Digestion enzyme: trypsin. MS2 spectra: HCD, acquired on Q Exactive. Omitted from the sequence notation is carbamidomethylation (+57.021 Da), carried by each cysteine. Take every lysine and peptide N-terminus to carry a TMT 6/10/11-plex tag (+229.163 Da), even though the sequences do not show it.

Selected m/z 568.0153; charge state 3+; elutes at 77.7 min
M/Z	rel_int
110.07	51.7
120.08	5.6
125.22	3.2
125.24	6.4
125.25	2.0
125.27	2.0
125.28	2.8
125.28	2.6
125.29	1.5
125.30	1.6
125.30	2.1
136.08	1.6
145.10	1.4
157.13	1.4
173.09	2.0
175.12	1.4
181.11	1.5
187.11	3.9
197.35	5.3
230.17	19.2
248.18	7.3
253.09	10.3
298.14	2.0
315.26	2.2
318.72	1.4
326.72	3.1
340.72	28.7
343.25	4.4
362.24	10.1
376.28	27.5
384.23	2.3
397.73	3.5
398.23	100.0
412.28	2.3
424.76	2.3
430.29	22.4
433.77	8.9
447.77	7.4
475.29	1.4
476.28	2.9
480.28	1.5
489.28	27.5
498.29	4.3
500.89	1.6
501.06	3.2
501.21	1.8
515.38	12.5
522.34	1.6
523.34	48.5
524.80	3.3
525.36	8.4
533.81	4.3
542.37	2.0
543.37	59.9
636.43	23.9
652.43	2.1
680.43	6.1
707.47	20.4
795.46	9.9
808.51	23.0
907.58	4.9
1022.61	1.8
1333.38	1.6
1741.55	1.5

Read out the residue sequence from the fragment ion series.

Precursor at m/z 568.0153 and 3+, hence neutral mass 1701.024 Da.

Beginning at water plus a proton (19.018), read the y ions from the C-terminus:
y1 376.28: +357.26 = K(+229.16)
y2 523.34: +147.06 = F
y3 636.43: +113.09 = L/I
y4 707.47: +71.04 = A
y5 808.51: +101.04 = T
y6 907.58: +99.07 = V
y7 1022.61: +115.03 = D
Gap between the last y ion and the whole peptide (MH+): 679.42 = an unresolved gap

b series, N-terminal end first, starting from the mass of a proton (1.007):
b1 343.25: +342.24 = L/I with the terminal +229.16
b2 430.29: +87.04 = S
b3 543.37: +113.08 = L/I
b4 680.43: +137.06 = H
b5 795.46: +115.03 = D

The peptide comes out as ISIHDVTALFK, calculated mass 1701.023 Da. The mass differences alone cannot distinguish L from I.

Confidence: very high, 99%
Labelled peaks: {"immonium H": 110.07, "immonium F": 120.08, "int. TA-CO": 145.10, "int. TA": 173.09, "tag ion": 230.17, "int. HD": 253.09, "a(1)": 315.26, "b(4) 2+": 340.72, "b(1)": 343.25, "y(1)": 376.28, "b(5) 2+": 398.23, "b(2)-H2O": 412.28, "b(2)": 430.29, "b(6) 2+": 447.77, "b(7)-H2O 2+": 489.28, "b(7) 2+": 498.29, "a(3)": 515.38, "y(2)": 523.34, "b(8)-H2O 2+": 524.80, "b(3)-H2O": 525.36, "b(8) 2+": 533.81, "b(3)": 543.37, "y(3)": 636.43, "a(4)": 652.43, "b(4)": 680.43, "y(4)": 707.47, "b(5)": 795.46, "y(5)": 808.51, "y(6)": 907.58, "y(7)": 1022.61}